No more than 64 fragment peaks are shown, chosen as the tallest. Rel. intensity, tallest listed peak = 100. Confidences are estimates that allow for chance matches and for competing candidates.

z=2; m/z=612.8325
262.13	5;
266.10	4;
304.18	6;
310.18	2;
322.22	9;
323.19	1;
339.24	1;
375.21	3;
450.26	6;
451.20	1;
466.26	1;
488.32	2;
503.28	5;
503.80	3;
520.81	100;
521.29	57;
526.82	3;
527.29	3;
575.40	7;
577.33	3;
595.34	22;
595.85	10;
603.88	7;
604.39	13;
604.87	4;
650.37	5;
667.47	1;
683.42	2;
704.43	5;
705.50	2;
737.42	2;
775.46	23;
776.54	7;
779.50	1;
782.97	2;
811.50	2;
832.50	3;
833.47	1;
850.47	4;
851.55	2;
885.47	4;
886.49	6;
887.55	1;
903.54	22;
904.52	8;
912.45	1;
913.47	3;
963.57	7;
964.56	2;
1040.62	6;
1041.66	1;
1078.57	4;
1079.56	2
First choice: ALHQAESIIDK - 0.99
Modifications: none | Chemical formula: C53H89N15O18 | Monoisotopic mass: 1223.6510 Da | Cleavages seen: 10 of 10 | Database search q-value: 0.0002 | From protein: Small ribosomal subunit protein bS20 (rpsT, A0A1E7Z068) | Measured neutral mass: 1223.650 Da | Residues the ladder does not order: none
Identified fragments: 262.13 y2+, 304.18 b3-H2O+, 322.22 b3+, 375.21 y3+, 450.26 b4+, 451.20 b4+ isotope, 488.32 y4+, 503.28 b5-H2O+, 520.81 y9++, 521.29 b5+, 575.40 y5+, 577.33 y10++, 603.88 precursor-H2O++, 650.37 b6+, 704.43 y6+, 705.50 y6+ isotope, 737.42 b7+, 775.46 y7+, 776.54 y7+ isotope, 832.50 b8-H2O+, 850.47 b8+, 851.55 b8+ isotope, 885.47 y8-H2O+, 886.49 y8-NH3+, 887.55 y8-NH3+ isotope, 903.54 y8+, 904.52 y8+ isotope, 963.57 b9+, 964.56 b9+ isotope, 1040.62 y9+, 1041.66 y9+ isotope, 1078.57 b10+, 1079.56 b10+ isotope

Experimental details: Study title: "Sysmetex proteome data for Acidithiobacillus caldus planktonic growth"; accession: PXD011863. Sampled organism(s): Acidithiobacillus caldus. Conditions of this sample: material: planktonic cells. Cleaved with trypsin. Acquired on LTQ Orbitrap Elite. MS2 resolution: low (0.5 m/z tolerance).